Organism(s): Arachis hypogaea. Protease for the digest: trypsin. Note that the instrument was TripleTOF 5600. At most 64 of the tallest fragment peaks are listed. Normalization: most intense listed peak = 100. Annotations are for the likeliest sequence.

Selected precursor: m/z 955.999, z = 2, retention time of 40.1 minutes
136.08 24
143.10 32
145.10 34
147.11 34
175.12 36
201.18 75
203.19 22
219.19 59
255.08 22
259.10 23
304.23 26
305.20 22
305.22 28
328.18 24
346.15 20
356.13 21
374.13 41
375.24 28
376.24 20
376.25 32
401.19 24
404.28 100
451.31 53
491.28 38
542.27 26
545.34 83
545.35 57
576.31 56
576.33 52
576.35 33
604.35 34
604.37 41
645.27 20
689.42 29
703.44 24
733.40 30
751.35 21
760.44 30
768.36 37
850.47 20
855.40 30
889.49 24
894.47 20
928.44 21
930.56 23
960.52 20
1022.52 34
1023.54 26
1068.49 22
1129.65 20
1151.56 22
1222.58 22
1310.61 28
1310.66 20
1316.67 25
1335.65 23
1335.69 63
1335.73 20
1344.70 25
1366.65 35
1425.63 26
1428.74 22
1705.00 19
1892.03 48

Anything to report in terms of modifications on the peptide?
The answer is yes: an iTRAQ 8-plex tag on the N-terminus.

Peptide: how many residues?
Peptide length = 16 residues.

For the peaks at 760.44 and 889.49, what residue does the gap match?
Gap 129.05: glutamate (E), residue mass 129.04.

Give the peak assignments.
175.12,y(1)
404.28,b(1)
545.34,y(5)
576.33,b(3)
689.42,b(4)
760.44,b(5)
889.49,b(6)
894.47,y(8)
1022.52,y(10)
1151.56,y(11)
1222.58,y(12)
1335.69,y(13)
1366.65,b(11)

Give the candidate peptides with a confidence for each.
{"(+304.21)-VGDLAEGASFDSLIGR": 0.99}

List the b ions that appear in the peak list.
b1, b3, b4, b5, b6 and b11.

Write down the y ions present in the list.
y1, y5, y8, y10, y11, y12 and y13.

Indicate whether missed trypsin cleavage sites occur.
No missed sites.

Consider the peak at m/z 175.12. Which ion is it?
The ion at m/z 175.12 is y(1), corresponding to the last residue (R), charge 1+.